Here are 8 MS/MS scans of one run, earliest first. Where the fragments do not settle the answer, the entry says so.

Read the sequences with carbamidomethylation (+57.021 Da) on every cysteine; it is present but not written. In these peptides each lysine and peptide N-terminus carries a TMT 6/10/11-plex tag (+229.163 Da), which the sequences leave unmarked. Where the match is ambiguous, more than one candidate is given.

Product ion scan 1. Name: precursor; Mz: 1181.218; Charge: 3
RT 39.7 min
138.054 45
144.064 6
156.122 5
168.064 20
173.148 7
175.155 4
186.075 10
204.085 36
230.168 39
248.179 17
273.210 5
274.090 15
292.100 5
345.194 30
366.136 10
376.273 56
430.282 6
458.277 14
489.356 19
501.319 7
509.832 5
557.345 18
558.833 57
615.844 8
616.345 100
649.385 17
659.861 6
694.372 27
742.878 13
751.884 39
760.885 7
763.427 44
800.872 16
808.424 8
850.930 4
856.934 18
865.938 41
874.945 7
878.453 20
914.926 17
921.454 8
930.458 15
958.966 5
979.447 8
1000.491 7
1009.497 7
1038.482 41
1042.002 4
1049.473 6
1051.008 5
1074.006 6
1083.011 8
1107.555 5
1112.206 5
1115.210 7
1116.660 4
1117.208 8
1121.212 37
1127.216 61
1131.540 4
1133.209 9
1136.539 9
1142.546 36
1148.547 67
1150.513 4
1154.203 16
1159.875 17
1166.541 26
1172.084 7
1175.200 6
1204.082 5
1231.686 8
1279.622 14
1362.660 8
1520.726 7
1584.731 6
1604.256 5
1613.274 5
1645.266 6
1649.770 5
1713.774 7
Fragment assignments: 230.168 [tag ion]; 345.194 [b1]; 376.273 [y1]; 430.282 [a2]; 458.277 [b2]; 489.356 [y2]; 501.319 [b5²⁺]; 557.345 [b3]; 558.833 [b6²⁺]; 616.345 [b7²⁺]; 649.385 [y3]; 659.861 [b8²⁺]; 694.372 [b9-H3PO4²⁺]; 751.884 [b10-H3PO4²⁺]; 763.427 [y4]; 800.872 [b10²⁺]; 808.424 [b11-H3PO4²⁺]; 865.938 [b12-H3PO4²⁺]; 878.453 [y5]; 914.926 [b12²⁺]; 930.458 [b13-H3PO4²⁺]; 958.966 [b14-H3PO4²⁺]; 979.447 [b13²⁺]; 1009.497 [b15-H3PO4²⁺]; 1038.482 [y6]; 1049.473 [b15-H2O²⁺]; 1083.011 [b16-H3PO4²⁺]; 1116.660 [b6]; 1148.547 [precursor-H3PO4³⁺]; 1159.875 [precursor-CH4SO³⁺]; 1166.541 [y7]; 1175.200 [precursor-H2O³⁺]; 1231.686 [b7]; 1279.622 [y8]; 1362.660 [y9-CH4SO]; 1520.726 [y11-CH4SO]; 1584.731 [y11]; 1649.770 [y12-CH4SO]; 1713.774 [y12]
Best match: DLVSKDDSS[+79.9663]DLDEGTM[+15.9949]LQCDNCLK
Probability correct: 0.90
Also possible: DLVSKDDS[+79.9663]SDLDEGTM[+15.9949]LQCDNCLK - 0.10

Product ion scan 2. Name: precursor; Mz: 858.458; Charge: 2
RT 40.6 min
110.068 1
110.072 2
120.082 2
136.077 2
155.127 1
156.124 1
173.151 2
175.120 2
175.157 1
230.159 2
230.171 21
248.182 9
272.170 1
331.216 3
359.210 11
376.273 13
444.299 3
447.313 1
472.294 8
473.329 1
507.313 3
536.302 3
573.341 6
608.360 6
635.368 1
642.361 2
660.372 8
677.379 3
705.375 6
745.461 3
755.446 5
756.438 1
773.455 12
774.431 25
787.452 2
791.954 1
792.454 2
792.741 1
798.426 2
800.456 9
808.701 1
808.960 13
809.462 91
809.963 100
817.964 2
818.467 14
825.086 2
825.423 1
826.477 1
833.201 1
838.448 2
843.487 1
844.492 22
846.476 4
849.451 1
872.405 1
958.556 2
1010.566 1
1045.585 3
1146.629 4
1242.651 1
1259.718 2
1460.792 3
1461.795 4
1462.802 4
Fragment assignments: 331.216 [a1]; 359.210 [b1]; 376.273 [y1]; 444.299 [a2]; 472.294 [b2]; 507.313 [y2]; 573.341 [b3]; 608.360 [y3]; 642.361 [b4-H2O]; 660.372 [b4]; 677.379 [y4-H3PO4]; 745.461 [a5]; 755.446 [b5-H2O]; 773.455 [b5]; 774.431 [y5-H3PO4]; 809.462 [precursor-H3PO4²⁺]; 809.963 [precursor-H3PO4²⁺ 13C]; 826.477 [b6-H2O]; 844.492 [b6]; 849.451 [precursor-H2O²⁺]; 872.405 [y5]; 958.556 [y7-H3PO4]; 1010.566 [b8-H3PO4]; 1045.585 [y8-H3PO4]; 1146.629 [y9-H3PO4]; 1242.651 [b10-H3PO4]; 1259.718 [y10-H3PO4]
Best match: EITSLAPS[+79.9663]TMK
Probability correct: 0.99

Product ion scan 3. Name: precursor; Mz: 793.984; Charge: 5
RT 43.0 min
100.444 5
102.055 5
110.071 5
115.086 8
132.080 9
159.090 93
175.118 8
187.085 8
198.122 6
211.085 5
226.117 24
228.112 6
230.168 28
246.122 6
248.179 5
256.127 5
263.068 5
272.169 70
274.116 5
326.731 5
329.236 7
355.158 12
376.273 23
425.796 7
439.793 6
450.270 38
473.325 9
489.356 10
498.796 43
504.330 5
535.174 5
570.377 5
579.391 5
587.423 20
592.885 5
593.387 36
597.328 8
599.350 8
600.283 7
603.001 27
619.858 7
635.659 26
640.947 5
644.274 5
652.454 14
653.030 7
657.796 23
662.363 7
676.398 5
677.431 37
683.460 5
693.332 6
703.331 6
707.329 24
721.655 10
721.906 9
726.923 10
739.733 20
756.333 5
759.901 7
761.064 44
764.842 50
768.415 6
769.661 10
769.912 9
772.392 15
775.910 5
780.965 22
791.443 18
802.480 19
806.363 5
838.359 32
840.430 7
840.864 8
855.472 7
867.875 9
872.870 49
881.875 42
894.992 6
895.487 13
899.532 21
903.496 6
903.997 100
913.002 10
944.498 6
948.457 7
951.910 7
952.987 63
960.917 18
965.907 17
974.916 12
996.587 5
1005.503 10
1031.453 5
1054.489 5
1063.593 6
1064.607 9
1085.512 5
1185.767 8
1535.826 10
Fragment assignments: 102.055 [imm. E]; 110.071 [imm. H]; 159.090 [imm. W]; 175.118 [y1]; 198.122 [internal PQ-CO]; 226.117 [internal PQ]; 230.168 [tag ion]; 246.122 [internal SW-CO]; 263.068 [internal DM[+15.9949]]; 272.169 [y2]; 274.116 [internal SW]; 329.236 [b1]; 355.158 [internal PQE]; 600.283 [b9²⁺]; 619.858 [y9-H3PO4²⁺]; 635.659 [y14³⁺]; 657.796 [b10²⁺]; 676.398 [y10-H3PO4²⁺]; 707.329 [b11²⁺]; 726.923 [y11-H3PO4²⁺]; 756.333 [b12-NH3²⁺]; 764.842 [b12²⁺]; 775.910 [y11²⁺]; 791.443 [y12-H3PO4²⁺]; 838.359 [b13²⁺]; 840.430 [y12²⁺]; 855.472 [y13-H3PO4²⁺]; 872.870 [b14-H2O²⁺]; 881.875 [b14²⁺]; 903.997 [y14-H3PO4²⁺]; 948.457 [b7]; 952.987 [y14²⁺]; 965.907 [b15-H2O²⁺]; 974.916 [b15²⁺]; 1031.453 [b16²⁺]; 1085.512 [b8]
Best match: VEMGTSNHNDVDM[+15.9949]SWIPQETLNQINKAS[+79.9663]PR
Probability correct: 0.99

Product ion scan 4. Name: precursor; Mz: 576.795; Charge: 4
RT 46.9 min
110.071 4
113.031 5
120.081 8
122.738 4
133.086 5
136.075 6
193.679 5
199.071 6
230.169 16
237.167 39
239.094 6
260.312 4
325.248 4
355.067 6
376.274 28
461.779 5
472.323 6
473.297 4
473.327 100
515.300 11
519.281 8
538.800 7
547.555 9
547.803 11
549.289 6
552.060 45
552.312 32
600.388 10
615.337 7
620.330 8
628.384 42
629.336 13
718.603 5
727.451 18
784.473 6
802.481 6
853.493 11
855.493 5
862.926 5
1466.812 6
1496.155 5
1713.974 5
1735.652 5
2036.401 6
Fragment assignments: 136.075 [imm. Y]; 230.169 [tag ion]; 237.167 [y2²⁺]; 376.274 [y1]; 473.327 [y2]; 515.300 [b3]; 600.388 [a4]; 628.384 [b4]; 727.451 [b5]; 784.473 [b6]; 802.481 [y5]; 853.493 [b7-H3PO4]
Best match: LDGLVGS[+79.9663]PSGYM[+15.9949]ESLPK
Probability correct: 0.85
Also possible: LDGLVGSPS[+79.9663]GYM[+15.9949]ESLPK - 0.10

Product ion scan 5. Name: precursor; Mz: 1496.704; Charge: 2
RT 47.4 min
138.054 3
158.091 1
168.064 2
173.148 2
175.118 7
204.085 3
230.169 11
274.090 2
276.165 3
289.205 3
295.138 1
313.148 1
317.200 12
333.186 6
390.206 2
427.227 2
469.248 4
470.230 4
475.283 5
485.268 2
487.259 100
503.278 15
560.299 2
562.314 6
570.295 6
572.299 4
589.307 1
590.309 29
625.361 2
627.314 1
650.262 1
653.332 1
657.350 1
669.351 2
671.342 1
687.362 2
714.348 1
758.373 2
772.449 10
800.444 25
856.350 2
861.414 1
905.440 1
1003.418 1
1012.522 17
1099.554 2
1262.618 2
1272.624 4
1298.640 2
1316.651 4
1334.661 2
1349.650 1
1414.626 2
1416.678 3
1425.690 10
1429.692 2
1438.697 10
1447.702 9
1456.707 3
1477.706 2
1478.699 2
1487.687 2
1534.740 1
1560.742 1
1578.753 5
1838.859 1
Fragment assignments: 158.091 [y1-NH3]; 175.118 [y1]; 230.169 [tag ion]; 276.165 [y2]; 289.205 [a1]; 313.148 [internal TPGG]; 317.200 [b1]; 333.186 [y3]; 390.206 [y4]; 469.248 [y5-H2O]; 470.230 [y5-NH3]; 475.283 [a2]; 485.268 [b2-H2O]; 487.259 [y5]; 503.278 [b2]; 562.314 [a3]; 570.295 [y6-H3PO4]; 572.299 [b3-H2O]; 590.309 [b3]; 650.262 [y6-H2O]; 669.351 [b4-H2O]; 671.342 [y7-H3PO4]; 687.362 [b4]; 758.373 [y8-H3PO4]; 772.449 [a5]; 800.444 [b5]; 856.350 [y8]; 905.440 [y9-H3PO4]; 1003.418 [y9]; 1012.522 [b7]; 1099.554 [b8]; 1262.618 [b9]; 1316.651 [y14-H3PO4]; 1349.650 [b10]; 1414.626 [y14]; 1447.702 [precursor-H3PO4²⁺]; 1477.706 [b11]; 1478.699 [b11 13C]; 1487.687 [precursor-H2O²⁺]; 1560.742 [b12-H2O]; 1578.753 [b12]
Best match: SWSPLPDSYSQTPGGTVFSTT[+79.9663]PGGTR
Probability correct: 0.98

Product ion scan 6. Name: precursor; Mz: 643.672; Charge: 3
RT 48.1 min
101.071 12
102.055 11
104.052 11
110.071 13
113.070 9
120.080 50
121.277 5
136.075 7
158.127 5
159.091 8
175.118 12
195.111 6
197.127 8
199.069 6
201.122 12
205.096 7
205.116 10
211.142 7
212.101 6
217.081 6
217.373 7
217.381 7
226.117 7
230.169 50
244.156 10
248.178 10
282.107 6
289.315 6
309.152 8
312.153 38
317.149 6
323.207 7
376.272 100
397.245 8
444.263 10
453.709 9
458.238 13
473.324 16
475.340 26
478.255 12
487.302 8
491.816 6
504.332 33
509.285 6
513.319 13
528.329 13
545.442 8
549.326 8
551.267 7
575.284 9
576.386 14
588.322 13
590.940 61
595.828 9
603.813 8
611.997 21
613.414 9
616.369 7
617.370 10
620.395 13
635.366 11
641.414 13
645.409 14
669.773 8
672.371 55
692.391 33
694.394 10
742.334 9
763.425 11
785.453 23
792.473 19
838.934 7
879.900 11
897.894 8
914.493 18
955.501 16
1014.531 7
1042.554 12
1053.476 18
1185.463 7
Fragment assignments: 101.071 [imm. Q]; 104.052 [imm. M]; 230.169 [tag ion]; 244.156 [y2-NH3²⁺]; 312.153 [internal PVD]; 376.272 [y1]; 487.302 [y2-NH3]; 504.332 [y2]; 513.319 [b3-H3PO4]; 635.366 [y3]; 692.391 [y4]; 742.334 [b4]; 763.425 [y5]; 955.501 [b7-H3PO4]; 1053.476 [b7]
Best match: TIS[+79.9663]MPVDIAGMQK
Probability correct: 0.90
Also possible: T[+79.9663]ISMPVDIAGMQK - 0.05

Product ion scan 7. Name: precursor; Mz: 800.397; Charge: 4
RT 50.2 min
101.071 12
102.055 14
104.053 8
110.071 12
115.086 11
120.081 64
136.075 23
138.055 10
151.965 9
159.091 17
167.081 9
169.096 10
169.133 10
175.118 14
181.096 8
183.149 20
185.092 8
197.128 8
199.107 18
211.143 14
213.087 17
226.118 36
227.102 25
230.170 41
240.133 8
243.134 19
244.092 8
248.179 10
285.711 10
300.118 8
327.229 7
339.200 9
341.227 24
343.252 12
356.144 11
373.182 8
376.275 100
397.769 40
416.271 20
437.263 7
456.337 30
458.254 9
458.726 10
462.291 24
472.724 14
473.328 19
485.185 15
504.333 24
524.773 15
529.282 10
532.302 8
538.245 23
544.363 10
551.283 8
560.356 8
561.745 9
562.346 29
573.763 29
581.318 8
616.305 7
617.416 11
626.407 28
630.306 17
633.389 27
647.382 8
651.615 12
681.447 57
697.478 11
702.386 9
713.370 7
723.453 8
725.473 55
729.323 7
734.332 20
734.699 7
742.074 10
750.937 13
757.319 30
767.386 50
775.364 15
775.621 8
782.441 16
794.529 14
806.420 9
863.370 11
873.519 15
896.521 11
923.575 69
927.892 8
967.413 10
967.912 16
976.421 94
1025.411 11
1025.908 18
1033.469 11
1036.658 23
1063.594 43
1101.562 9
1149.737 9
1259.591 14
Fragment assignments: 101.071 [imm. Q]; 102.055 [imm. E]; 110.071 [imm. H]; 120.081 [imm. F]; 175.118 [y1]; 230.170 [tag ion]; 339.200 [internal LPQ]; 343.252 [b1]; 356.144 [internal PEE]; 373.182 [y3-H3PO4]; 456.337 [b2]; 485.185 [internal PEEE]; 529.282 [y4-H3PO4]; 561.745 [y9-H3PO4²⁺]; 681.447 [b4]; 734.332 [y12-H3PO4²⁺]; 794.529 [b5]; 863.370 [y14-H3PO4²⁺]; 923.575 [b6]; 927.892 [y15-H3PO4²⁺]; 976.421 [y16-H3PO4²⁺]; 1025.411 [y16²⁺]; 1025.908 [y16²⁺ 13C]; 1036.658 [b7]; 1149.737 [b8]
Best match: LLPQLEIIPEEEPFTPHEDDRS[+79.9663]ER
Probability correct: 0.95
Also possible: LLPQLEIIPEEEPFT[+79.9663]PHEDDRSER - 0.05

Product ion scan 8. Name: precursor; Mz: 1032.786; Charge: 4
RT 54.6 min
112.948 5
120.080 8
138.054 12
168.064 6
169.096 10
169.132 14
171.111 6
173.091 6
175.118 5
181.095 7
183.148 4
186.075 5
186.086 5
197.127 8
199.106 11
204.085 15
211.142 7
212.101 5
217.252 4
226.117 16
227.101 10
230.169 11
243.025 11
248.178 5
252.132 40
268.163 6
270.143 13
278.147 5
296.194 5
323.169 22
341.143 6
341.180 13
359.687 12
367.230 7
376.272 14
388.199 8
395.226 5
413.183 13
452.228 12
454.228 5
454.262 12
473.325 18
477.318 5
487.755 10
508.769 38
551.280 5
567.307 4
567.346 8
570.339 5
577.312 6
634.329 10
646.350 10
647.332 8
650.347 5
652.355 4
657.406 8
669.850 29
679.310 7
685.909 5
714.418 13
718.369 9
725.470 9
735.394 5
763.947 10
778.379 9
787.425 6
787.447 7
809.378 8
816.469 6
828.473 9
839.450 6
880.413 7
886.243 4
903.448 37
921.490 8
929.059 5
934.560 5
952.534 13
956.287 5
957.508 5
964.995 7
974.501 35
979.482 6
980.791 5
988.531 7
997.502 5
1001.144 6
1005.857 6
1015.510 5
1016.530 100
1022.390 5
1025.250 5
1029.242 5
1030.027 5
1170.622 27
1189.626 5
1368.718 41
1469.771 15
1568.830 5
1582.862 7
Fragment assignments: 175.118 [y1]; 230.169 [tag ion]; 296.194 [internal VPV]; 395.226 [internal PTPV]; 487.755 [y9²⁺]; 567.307 [internal PEGLAV]; 647.332 [b4]; 679.310 [y6]; 718.369 [b5]; 778.379 [y7]; 839.450 [b7-CH4SO]; 903.448 [b7]; 952.534 [b8-CH4SO]; 974.501 [y9]; 988.531 [a8]; 1016.530 [b8]; 1170.622 [y11]; 1368.718 [y13]; 1469.771 [y14]; 1568.830 [y15]
Best match: AM[+15.9949]QAAGQIPAT[+79.9663]ALLPTMTPEGLAVTPTPVPVVGSQMTR
Probability correct: 0.70
Also possible: AM[+15.9949]QAAGQIPATALLPTMT[+79.9663]PEGLAVTPTPVPVVGSQMTR - 0.10; AM[+15.9949]QAAGQIPATALLPTMTPEGLAVT[+79.9663]PTPVPVVGSQMTR - 0.10; other - 0.10

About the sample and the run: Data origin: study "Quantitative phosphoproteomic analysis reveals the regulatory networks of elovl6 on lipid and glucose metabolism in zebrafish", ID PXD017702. The analysed material came from Danio rerio. Liver lysis in 8 M urea, trypsin digestion, TMT labelling and pooling, high-pH reverse-phase fractionation into 6 fractions, IMAC phosphopeptide enrichment; nanoLC (EASY-nLC 1000) Q Exactive Plus DDA, HCD. Proteins were cut into peptides with trypsin. Fragmentation was carried out by HCD, with Q Exactive Plus as the instrument.